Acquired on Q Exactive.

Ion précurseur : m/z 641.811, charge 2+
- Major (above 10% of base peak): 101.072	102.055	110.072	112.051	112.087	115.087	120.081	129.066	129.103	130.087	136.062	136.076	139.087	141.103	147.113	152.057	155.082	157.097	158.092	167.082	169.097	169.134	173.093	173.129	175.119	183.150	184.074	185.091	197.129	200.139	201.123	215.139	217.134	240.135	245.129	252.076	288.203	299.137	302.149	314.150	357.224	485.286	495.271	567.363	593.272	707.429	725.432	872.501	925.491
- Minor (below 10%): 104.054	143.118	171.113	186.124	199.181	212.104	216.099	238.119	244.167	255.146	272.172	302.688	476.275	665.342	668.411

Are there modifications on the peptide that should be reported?
Yes, as follows: phosphorylation on S10.

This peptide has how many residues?
Peptide length = 12 residues.

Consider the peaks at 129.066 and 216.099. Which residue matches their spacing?
The two peaks differ by 87.033; this matches serine (S), residue mass 87.032.

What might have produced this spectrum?
AGSPFGTPLS[+79.9663]IR
Est. probability: 0.99

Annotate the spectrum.
175.119 is y1, 288.203 is y2, 665.342 is y5, 129.066 is b2, 216.099 is b3, 158.092 is y1-NH3, 357.224 is y3-H3PO4, 567.363 is y5-H3PO4, 668.411 is y6-H3PO4, 725.432 is y7-H3PO4, 872.501 is y8-H3PO4, 485.286 is y9-H3PO4(2+), 101.072 is a2, 302.149 is internal PFG, 112.087 is imm(R-NH3), 120.081 is imm(F)

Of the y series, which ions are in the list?
y1, y2 and y5.

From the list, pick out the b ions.
b2 and b3.

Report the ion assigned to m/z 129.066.
The annotation at m/z 129.066 is b2, which stands for the first 2 residues (AG), charge 1+.